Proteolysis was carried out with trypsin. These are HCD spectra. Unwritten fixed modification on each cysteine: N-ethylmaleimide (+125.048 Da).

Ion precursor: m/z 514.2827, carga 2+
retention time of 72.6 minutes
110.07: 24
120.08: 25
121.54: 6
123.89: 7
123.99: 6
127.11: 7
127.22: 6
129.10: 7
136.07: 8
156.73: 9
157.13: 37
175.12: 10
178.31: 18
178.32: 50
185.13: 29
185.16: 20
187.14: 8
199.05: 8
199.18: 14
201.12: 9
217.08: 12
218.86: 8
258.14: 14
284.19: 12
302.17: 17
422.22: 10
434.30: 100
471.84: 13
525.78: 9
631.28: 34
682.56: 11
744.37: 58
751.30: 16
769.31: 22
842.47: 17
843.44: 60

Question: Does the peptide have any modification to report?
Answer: No, none to report.

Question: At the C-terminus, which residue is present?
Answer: Arginine, written R.

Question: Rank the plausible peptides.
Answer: ALVIDCLR
Conf.: very likely

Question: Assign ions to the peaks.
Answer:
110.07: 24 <?>
120.08: 25 <?>
121.54: 6 <?>
123.89: 7 <?>
123.99: 6 <?>
127.11: 7 <?>
127.22: 6 <?>
129.10: 7 <?>
136.07: 8 <?>
156.73: 9 <?>
157.13: 37 <a2>
175.12: 10 <y1>
178.31: 18 <?>
178.32: 50 <?>
185.13: 29 <b2>
185.16: 20 <?>
187.14: 8 <?>
199.05: 8 <?>
199.18: 14 <?>
201.12: 9 <?>
217.08: 12 <?>
218.86: 8 <?>
258.14: 14 <?>
284.19: 12 <b3>
302.17: 17 <?>
422.22: 10 <y6++>
434.30: 100 <?>
471.84: 13 <?>
525.78: 9 <?>
631.28: 34 <y4>
682.56: 11 <?>
744.37: 58 <y5>
751.30: 16 <?>
769.31: 22 <?>
842.47: 17 <?>
843.44: 60 <y6>

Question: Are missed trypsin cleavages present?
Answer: No, none.

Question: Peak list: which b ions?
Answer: b2 and b3.

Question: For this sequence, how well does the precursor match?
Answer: The expected m/z is 514.2839, making the error -2.3 ppm.